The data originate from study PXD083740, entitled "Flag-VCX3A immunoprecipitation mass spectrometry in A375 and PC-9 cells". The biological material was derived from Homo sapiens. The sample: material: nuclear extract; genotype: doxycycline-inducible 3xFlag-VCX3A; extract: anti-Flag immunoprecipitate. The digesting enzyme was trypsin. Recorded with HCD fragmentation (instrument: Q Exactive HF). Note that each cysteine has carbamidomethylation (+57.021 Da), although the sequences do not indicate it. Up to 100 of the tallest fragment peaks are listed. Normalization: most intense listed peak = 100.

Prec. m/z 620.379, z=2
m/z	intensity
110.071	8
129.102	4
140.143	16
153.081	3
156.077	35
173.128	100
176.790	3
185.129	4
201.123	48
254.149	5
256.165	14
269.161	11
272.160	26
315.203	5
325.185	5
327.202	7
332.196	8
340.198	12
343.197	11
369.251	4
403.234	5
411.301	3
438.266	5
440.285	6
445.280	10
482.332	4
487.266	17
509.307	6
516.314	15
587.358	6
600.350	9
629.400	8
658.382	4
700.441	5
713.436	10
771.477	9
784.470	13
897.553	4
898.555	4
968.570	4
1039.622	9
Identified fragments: 156.077 = y1 +H, 269.161 = y2 +I, 340.198 = y3 +A, 487.266 = y4 +F, 600.350 = y5 +L, 713.436 = y6 +L, 784.470 = y7 +A, 897.553 = y8 +L, 1039.622 = y10 +AA, 201.123 = b2 +TV, 272.160 = b3 +A, 343.197 = b4 +A, 254.149 = b3-H2O, 325.185 = b4-H2O, 438.266 = b5-H2O, 509.307 = b6-H2O, 173.128 = a2, 315.203 = a4, 185.129 = internal AL, 256.165 = internal AAL, 327.202 = internal AALA, 332.196 = internal LFA, 369.251 = internal ALAL, 445.280 = internal ALLF, 110.071 = immonium H
ID: TVAALALLFAIH, probability 99%
PTMs: none
Chemical formula: C60H98N14O14
Monoisotopic mass: 1238.7387 Da
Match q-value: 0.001